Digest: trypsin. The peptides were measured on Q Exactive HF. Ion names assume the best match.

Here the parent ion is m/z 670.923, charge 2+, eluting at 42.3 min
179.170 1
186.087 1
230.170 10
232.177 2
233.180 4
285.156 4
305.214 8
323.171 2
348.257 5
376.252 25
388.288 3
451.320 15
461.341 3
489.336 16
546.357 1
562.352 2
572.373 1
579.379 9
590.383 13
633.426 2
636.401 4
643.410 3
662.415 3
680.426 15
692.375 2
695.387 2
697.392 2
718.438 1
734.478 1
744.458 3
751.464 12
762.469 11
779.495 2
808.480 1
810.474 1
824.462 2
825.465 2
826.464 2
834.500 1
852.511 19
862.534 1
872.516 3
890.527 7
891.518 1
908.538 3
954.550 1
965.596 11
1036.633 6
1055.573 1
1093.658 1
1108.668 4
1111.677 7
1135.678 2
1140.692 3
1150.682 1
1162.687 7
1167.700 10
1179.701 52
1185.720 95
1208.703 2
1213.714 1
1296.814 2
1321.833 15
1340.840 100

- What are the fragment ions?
  305.214 [tag ion], 348.257 [a1], 376.252 [b1], 451.320 [y1], 461.341 [a2], 489.336 [b2], 562.352 [y2-NH3], 572.373 [b3-H2O], 579.379 [y2], 590.383 [b3], 643.410 [b4-H2O], 662.415 [parent-NH3^2], 680.426 [y3], 734.478 [a5], 744.458 [b5-H2O], 751.464 [y4], 762.469 [b5], 834.500 [y5-H2O], 852.511 [y5], 862.534 [a6], 872.516 [b6-H2O], 890.527 [b6], 965.596 [y6], 1340.840 [parent]

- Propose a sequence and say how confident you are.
  1. (tmtpro)-AITATQK(tmtpro) (prob. 99%)

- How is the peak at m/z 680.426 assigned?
  At m/z 680.426: y3, corresponding to the last 3 residues (TQK), charge 1+.